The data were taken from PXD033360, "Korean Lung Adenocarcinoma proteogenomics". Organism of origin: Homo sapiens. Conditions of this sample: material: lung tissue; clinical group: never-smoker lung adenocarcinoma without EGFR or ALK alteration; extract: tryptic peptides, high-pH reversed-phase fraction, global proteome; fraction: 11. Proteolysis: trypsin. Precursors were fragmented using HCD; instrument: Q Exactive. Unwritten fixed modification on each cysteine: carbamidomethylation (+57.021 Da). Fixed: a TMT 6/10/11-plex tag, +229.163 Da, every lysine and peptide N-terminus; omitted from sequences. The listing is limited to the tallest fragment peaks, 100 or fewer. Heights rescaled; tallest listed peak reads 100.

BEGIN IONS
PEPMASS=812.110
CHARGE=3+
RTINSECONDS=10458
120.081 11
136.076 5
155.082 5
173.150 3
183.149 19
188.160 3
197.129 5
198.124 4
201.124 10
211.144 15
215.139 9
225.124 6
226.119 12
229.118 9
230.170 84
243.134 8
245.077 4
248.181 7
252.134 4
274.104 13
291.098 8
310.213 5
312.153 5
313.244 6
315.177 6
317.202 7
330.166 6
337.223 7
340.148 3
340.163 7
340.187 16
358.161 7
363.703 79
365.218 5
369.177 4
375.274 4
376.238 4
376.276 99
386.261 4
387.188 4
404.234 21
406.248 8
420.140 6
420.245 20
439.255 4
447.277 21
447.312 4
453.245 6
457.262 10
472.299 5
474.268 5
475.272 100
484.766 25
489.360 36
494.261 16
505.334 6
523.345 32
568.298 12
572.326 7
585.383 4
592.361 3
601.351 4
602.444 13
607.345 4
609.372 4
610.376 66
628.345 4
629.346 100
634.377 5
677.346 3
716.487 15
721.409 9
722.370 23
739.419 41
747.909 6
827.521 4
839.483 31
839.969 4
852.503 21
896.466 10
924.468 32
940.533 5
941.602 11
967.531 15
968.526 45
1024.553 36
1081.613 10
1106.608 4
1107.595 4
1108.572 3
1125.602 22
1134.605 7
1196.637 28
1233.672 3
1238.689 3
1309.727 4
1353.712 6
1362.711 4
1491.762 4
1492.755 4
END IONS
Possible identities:
1. SSAPGPLELDLTGDLESFK	99%
Calculated monoisotopic mass: 2433.3045 Da | Explained intensity: 70% | Backbone bonds with an ion: 17 of 18 | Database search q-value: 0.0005 | Observed mass: 2433.308 Da | Termini: one end was not made by the enzyme | Order taken from the database: P6-L7
Peak annotations:
- immonium F, 120.081
- int(PG), 155.082
- int(PL-CO), 183.149
- int(LT-H2O), 197.129
- int(LD-CO), 201.124
- int(PL), 211.144
- int(LT), 215.139
- int(LE-H2O), 225.124
- int(APG), 226.119
- int(LD), 229.118
- tag ion, 230.170
- int(LE), 243.134
- int(PGP), 252.134
- int(TGD), 274.104
- int(DLT-H2O), 312.153
- b1, 317.202
- int(DLT), 330.166
- int(ELD-H2O), 340.148
- int(PLE), 340.187
- int(ELD), 358.161
- int(PGPL), 365.218
- a2, 376.238
- y1, 376.276
- int(DLTG), 387.188
- b2, 404.234
- a3, 447.277
- b3-H2O, 457.262
- b3, 475.272
- int(PGPLE), 494.261
- y2-H2O, 505.334
- y2, 523.345
- int(PLELD), 568.298
- b4, 572.326
- y3-H2O, 592.361
- a5, 601.351
- int(PGPLEL), 607.345
- y3, 610.376
- b5, 629.346
- y4-H2O, 721.409
- y4, 739.419
- b7, 839.483
- y5, 852.503
- a8, 940.533
- y6, 967.531
- b8, 968.526
- y7, 1024.553
- b9, 1081.613
- y8-H2O, 1107.595
- y8-NH3, 1108.572
- y8, 1125.602
- b10, 1196.637
- y9, 1238.689
- b11, 1309.727
- y10, 1353.712